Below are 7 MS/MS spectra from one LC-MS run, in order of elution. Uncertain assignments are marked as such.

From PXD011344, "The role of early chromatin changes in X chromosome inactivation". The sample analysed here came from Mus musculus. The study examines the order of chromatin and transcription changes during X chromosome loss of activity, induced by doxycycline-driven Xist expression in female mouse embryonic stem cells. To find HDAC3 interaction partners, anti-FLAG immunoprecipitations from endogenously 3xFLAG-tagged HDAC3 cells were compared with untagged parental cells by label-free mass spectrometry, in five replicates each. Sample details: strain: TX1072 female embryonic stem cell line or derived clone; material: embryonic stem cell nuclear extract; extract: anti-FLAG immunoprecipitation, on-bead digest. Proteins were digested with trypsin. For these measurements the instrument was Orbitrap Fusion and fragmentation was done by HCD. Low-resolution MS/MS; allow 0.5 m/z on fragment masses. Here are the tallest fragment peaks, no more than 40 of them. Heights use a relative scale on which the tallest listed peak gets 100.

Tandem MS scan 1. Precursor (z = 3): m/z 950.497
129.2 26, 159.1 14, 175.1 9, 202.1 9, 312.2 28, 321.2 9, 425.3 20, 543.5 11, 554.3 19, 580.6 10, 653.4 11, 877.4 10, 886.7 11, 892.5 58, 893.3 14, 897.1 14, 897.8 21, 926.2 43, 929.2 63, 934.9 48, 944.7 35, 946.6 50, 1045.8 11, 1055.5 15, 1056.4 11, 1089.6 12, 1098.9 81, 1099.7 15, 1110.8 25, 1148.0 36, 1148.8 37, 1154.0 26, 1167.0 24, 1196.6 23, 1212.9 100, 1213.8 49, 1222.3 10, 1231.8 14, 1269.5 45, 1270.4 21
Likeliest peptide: SSHIEVSQASQLLQQQQQQ[Deamidated]QQLRR (prob. 0.15) / SSHIEVSQASQLLQQQQQ[Deamidated]QQQLRR (prob. 0.15) / SSHIEVSQASQLLQQQQQQQ[Deamidated]QLRR (prob. 0.15) / SSHIEVSQASQLLQQQQQQQQ[Deamidated]LRR (prob. 0.15)
Fragment matches, assuming the first: 175.1 = y1 or b2, 312.2 = b3, 425.3 = b4, 543.5 = y8++, 554.3 = b5, 653.4 = b6, 892.5 = y22+++ or b23+++, 944.7 = precursor-H2O+++, 1055.5 = y17++, 1098.9 = y18++, 1148.8 = y19++, 1196.6 = y9-NH3, 1212.9 = y20++, 1269.5 = y21++

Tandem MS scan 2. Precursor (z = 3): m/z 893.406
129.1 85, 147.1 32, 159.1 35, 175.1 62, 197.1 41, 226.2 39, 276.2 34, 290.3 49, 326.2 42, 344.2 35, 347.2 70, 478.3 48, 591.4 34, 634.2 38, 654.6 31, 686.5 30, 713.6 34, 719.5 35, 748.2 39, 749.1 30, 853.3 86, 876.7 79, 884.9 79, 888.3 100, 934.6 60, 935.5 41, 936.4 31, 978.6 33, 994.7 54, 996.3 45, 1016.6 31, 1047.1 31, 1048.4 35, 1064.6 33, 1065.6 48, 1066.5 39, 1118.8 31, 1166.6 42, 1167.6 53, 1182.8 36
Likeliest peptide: LSEGQEEENLENEMKKAQEDAEK (prob. 0.90)
Cleavages seen: 7 of 22 | Order not fixed by the main ion series: L1-N9, L10-N12, E13-A17, E19-D20
Fragment matches: 129.1 = y1-H2O, 147.1 = y1, 276.2 = y2, 347.2 = y3, 591.4 = y5, 686.5 = b12++, 719.5 = y6, 1016.6 = b9, 1166.6 = b20++

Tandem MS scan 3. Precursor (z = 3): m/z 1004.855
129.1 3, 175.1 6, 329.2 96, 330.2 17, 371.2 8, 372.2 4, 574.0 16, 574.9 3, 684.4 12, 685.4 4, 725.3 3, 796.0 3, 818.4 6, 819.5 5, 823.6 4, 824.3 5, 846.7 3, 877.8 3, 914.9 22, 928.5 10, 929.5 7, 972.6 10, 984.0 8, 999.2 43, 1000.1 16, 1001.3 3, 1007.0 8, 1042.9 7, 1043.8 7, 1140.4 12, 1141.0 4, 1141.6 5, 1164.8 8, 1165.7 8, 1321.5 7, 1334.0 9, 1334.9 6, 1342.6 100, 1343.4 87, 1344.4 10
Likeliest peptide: RVDVVDEDVLPEKNQ[Deamidated]EPPALARPDPGR (prob. 0.30) / RVDVVDEDVLPEKNQEPPALARPDPGR as its M+1 isotope (prob. 0.25) / RVDVVDEDVLPEKN[Deamidated]QEPPALARPDPGR (prob. 0.20)
Fragment matches, assuming the first: 129.1 = a1, 175.1 = y1, 329.2 = y3, 371.2 = b3, 574.0 = y11++, 684.4 = b6, 685.4 = b6 isotope, 796.0 = b14-H2O++, 824.3 = y15++, 928.5 = b8, 929.5 = b8 isotope, 999.2 = precursor-H2O+++, 1042.9 = y19++, 1164.8 = y21++, 1334.0 = b24-H2O++ or b24-NH3++, 1342.6 = b24++

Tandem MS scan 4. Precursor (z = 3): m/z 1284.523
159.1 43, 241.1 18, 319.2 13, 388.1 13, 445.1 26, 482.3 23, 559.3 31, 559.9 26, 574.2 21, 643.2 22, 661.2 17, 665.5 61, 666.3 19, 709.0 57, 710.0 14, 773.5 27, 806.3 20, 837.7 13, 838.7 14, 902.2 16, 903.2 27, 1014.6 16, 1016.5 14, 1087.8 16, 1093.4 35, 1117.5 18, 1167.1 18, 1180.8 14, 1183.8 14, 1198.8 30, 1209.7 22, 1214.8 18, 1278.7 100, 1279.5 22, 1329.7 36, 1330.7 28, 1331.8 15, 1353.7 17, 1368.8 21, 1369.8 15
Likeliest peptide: no peptide assigned

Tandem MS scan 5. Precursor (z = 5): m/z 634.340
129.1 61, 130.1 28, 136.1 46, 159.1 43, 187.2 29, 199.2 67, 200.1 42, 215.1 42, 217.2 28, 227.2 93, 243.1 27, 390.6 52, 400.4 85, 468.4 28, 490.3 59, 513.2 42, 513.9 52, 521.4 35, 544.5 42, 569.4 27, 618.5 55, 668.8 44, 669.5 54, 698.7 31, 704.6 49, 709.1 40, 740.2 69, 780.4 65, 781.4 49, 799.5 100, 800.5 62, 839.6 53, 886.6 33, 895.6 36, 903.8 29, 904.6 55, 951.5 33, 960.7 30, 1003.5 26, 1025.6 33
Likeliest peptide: KFITPESTVMLLEAQAATGGIIDPHRNEK as its M+1 isotope (prob. 0.90)
Cleavages seen: 11 of 28 | Order not fixed by the main ion series: K1-T4, P5-T8, M10-L11, A14-Q15, A17-T18, G19-I22, P24-K29
Fragment matches: 129.1 = y1-H2O, 490.3 = b4, 569.4 = b5-H2O, 618.5 = y11++, 704.6 = y13++, 740.2 = y14++, 780.4 = y6, 839.6 = y16++, 895.6 = y7, 903.8 = y17++, 904.6 = b8, 960.7 = y18++, 1003.5 = b9

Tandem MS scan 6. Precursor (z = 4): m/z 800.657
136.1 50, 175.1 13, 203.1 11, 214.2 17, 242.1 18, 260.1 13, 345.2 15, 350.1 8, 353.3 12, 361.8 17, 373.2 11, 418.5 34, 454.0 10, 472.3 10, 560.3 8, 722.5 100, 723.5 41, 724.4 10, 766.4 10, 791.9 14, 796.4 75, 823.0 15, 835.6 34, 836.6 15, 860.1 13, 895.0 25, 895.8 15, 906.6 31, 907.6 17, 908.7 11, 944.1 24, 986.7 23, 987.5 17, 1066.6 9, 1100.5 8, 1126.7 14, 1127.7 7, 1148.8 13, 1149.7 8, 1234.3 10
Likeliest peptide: TTGIVMDSGDGVTHTVPIYEGYALPH[Oxidation]AILR (prob. 0.25) / TTGIVMDSGDGVTHTVPIYEGYALP[Oxidation]HAILR (prob. 0.10)
These differ only in where the modification sits.
Fragment matches, assuming the first: 136.1 = Imm-Y, 175.1 = y1, 203.1 = b2, 242.1 = b3-H2O, 260.1 = b3, 345.2 = a4, 361.8 = y6++, 373.2 = b4, 418.5 = y7++, 454.0 = y8++, 472.3 = b5 or y4, 722.5 = y6, 723.5 = y6 isotope, 766.4 = y13++, 796.4 = precursor-H2O++++, 835.6 = y7, 836.6 = y7 isotope, 906.6 = y8, 907.6 = y8 isotope, 1126.7 = y10, 1127.7 = y10 isotope

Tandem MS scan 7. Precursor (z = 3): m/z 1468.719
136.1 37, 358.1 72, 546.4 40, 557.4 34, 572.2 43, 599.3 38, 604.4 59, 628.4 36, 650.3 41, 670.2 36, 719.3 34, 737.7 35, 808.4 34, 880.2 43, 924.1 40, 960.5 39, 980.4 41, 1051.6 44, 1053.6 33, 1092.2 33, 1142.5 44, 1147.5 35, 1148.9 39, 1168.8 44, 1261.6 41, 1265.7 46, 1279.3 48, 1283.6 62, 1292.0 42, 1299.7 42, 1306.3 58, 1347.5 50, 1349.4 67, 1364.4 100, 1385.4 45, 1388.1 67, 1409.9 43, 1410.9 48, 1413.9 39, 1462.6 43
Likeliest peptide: IEDLGAAMEEALILDNKYTEHSTVGLAQQWDQLDQLGMR as its M+2 isotope (prob. 0.85)
Cleavages seen: 11 of 38 | Order not fixed by the main ion series: I1-D3, L4-A6, M8-D15, N16-E20, H21-V24, G25-Q29, W30-D31, Q32-L33, Q35-L36, G37-R39
Fragment matches: 136.1 = Imm-Y, 358.1 = b3, 599.3 = b6, 604.4 = y5, 670.2 = b7, 719.3 = y6, 880.2 = y15++, 960.5 = y8, 1092.2 = y19++, 1261.6 = y10, 1347.5 = b36+++, 1349.4 = y36+++, 1409.9 = y24++